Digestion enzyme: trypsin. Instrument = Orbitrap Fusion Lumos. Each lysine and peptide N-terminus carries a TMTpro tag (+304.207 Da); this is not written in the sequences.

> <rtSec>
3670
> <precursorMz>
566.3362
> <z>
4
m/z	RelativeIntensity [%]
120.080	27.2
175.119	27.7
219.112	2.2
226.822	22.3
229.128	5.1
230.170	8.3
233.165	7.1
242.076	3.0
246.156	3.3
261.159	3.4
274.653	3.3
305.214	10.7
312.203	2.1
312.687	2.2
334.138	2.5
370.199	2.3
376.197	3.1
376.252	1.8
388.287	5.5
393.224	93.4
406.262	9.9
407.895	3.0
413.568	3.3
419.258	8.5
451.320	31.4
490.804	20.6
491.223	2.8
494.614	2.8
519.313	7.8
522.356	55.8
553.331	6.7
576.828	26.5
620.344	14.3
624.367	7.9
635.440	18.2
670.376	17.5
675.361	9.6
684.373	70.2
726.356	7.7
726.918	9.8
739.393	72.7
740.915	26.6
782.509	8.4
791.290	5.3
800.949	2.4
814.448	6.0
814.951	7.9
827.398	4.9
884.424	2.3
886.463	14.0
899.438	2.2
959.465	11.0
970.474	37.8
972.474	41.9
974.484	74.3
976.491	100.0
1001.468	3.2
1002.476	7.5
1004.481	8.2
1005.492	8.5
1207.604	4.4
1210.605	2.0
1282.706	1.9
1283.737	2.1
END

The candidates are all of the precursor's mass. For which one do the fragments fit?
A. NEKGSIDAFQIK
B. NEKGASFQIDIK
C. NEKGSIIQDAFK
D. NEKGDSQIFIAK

The answer is NEKGDSQIFIAK, option D.

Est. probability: 0.99
Peak assignments: imm. F (120.08); whole tag (305.21); b1 (419.26); y1 (451.32); b3++ (490.80); b4++ (519.31); y2 (522.36); b5++ (576.83); b6++ (620.34); y3 (635.44); b7-H2O++ (675.36); b7++ (684.37); b8++ (740.92); y4 (782.51); b9++ (814.45); b9++ isotope (814.95)